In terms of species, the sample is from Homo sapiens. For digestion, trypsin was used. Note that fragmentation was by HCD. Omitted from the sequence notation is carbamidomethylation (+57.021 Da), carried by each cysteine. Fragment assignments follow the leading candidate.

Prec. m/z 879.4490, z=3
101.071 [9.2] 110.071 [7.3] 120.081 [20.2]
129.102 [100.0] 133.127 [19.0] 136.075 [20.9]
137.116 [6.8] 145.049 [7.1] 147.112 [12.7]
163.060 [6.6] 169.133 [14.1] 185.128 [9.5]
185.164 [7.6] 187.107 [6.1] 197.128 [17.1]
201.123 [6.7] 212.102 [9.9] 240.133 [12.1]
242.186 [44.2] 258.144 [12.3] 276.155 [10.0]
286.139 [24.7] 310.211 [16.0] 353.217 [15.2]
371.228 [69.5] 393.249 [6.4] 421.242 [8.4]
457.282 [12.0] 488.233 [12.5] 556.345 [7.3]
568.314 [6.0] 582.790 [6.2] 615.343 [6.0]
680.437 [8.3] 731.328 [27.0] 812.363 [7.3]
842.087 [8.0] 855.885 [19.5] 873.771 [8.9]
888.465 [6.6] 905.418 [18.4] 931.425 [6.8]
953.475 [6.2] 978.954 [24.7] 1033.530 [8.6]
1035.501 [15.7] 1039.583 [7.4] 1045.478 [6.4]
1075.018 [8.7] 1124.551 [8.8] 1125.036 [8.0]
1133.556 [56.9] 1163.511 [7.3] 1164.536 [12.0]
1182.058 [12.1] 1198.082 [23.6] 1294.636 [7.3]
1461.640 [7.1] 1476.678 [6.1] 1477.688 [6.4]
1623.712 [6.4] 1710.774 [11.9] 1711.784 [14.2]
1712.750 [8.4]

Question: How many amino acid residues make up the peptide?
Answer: The peptide is 23 residues long.

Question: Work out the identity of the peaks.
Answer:
- y1, 147.112
- y2, 276.155
- y8, 1033.530
- y9(2+), 582.790
- y14(2+), 812.363
- y15, 1710.774
- y15(2+), 855.885
- y16(2+), 905.418
- y17(2+), 978.954
- y18(2+), 1035.501
- y20(2+), 1133.556
- y21(2+), 1198.082
- b2, 242.186
- b3, 371.228
- b6, 680.437
- b20(2+), 1124.551
- y1-H2O, 129.102
- y2-H2O, 258.144
- y20-NH3(2+), 1125.036
- b3-H2O, 353.217
- precursor-NH3(3+), 873.771
- internal-PV-CO, 169.133
- internal-VS, 187.107
- internal-PV, 197.128
- internal-PVL, 310.211
- internal-PVLF, 457.282
- internal-PVLFV, 556.345
- F immonium, 120.081
- y15 M+1, 1711.784

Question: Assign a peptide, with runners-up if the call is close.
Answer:
- LKEPVLFVSGSADEMCEKNLLEK (confidence 99%)

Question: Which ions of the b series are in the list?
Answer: b2, b3, b6 and b20.

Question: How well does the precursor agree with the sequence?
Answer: Against the calculated m/z of 879.4485, the error is +0.5 ppm.

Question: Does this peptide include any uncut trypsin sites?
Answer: Missed sites: 2, after K2 and K18.

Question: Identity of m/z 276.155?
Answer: The identity of the m/z 276.155 peak is y2: the last 2 residues (EK), charge 1+.